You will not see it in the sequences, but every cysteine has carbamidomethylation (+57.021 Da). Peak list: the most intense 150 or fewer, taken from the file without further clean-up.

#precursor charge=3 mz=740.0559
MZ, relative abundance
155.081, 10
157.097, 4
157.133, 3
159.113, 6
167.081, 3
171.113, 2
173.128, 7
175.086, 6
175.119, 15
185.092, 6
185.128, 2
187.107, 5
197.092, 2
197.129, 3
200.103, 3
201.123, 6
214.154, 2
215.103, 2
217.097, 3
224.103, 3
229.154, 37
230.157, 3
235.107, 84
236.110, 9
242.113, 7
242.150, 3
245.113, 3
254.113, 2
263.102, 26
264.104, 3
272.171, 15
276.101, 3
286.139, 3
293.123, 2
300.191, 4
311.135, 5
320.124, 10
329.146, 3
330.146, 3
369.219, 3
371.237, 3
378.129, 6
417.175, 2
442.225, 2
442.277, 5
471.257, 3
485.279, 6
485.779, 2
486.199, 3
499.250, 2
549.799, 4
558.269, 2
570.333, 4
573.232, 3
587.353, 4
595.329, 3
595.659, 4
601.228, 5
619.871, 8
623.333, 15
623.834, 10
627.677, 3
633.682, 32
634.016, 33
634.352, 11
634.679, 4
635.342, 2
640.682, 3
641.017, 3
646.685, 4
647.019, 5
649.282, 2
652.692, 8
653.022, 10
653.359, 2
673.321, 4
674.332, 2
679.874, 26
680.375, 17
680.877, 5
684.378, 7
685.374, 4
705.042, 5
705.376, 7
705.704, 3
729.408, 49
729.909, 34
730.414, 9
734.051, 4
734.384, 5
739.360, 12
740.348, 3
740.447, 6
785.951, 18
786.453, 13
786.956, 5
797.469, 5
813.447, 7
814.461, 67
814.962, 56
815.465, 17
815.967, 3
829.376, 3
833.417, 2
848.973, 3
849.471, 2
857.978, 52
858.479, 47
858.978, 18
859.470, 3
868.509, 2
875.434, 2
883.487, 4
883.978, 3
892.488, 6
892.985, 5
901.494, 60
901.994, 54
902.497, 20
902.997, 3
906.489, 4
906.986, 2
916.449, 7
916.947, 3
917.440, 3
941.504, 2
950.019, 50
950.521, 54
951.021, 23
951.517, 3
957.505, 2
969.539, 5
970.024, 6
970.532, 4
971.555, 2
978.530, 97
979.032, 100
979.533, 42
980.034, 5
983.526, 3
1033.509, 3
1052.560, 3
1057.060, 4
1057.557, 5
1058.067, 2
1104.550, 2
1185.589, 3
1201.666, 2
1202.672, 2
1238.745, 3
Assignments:
  175.12 y1
  587.35 y5
  813.45 y7
  969.54 y8
  485.28 y8 2+
  549.80 y9 2+
  623.33 y10 2+
  679.87 y11 2+
  729.41 y12 2+
  785.95 y13 2+
  814.46 y14 2+
  857.98 y15 2+
  901.49 y16 2+
  950.02 y17 2+
  633.68 y17 3+
  978.53 y18 2+
  652.69 y18 3+
  263.10 b2
  320.12 b3
  417.18 b4
  848.97 y15-H2O 2+
  892.49 y16-H2O 2+
  941.50 y17-NH3 2+
  970.02 y18-NH3 2+
  486.20 b5-H2O
  573.23 b6-H2O
  235.11 a2
  734.05 p-H2O 3+
  155.08 internal-GP
  157.10 internal-PS-CO
  157.13 internal-AL-CO
  167.08 internal-PS-H2O
  171.11 internal-GI
  185.09 internal-PS
  185.13 internal-AL
  224.10 internal-GPS-H2O
  242.11 internal-GPS
  329.15 internal-GPSS
  236.11 a2 iso1
  264.10 b2 iso1
  485.78 y8 2+ iso1
  623.83 y10 2+ iso1
  634.02 y17 3+ iso1
  634.35 y17 3+ iso2
  653.02 y18 3+ iso1
  653.36 y18 3+ iso2
  680.38 y11 2+ iso1
  680.88 y11 2+ iso2
  729.91 y12 2+ iso1
  730.41 y12 2+ iso2
  734.38 p-H2O 3+ iso1
  786.45 y13 2+ iso1
  786.96 y13 2+ iso2
  814.96 y14 2+ iso1
  815.47 y14 2+ iso2
  815.97 y14 2+ iso3
  849.47 y15-H2O 2+ iso1
  858.48 y15 2+ iso1
  858.98 y15 2+ iso2
  892.99 y16-H2O 2+ iso1
  901.99 y16 2+ iso1
  902.50 y16 2+ iso2
  903.00 y16 2+ iso3
  950.52 y17 2+ iso1
  951.02 y17 2+ iso2
  951.52 y17 2+ iso3
  970.53 y18-NH3 2+ iso1
  979.03 y18 2+ iso1
  979.53 y18 2+ iso2
  980.03 y18 2+ iso3
Call: DFGPSSGIVLFERPEALVER
Reliability: 99%
Chemical formula: C100H156N26O31 | Calculated monoisotopic mass: 2217.1430 Da | Precursor mass error: +1.3 ppm | Order not shown by the fragments: D1-F2, P14-E15, A16-E19

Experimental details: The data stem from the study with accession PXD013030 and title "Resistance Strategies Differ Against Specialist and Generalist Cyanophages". Sample conditions: organism: Synechococcus; treatment: cyanophage infection. Protease used: trypsin. The fragmentation method was HCD, and the measurements were made on Q Exactive.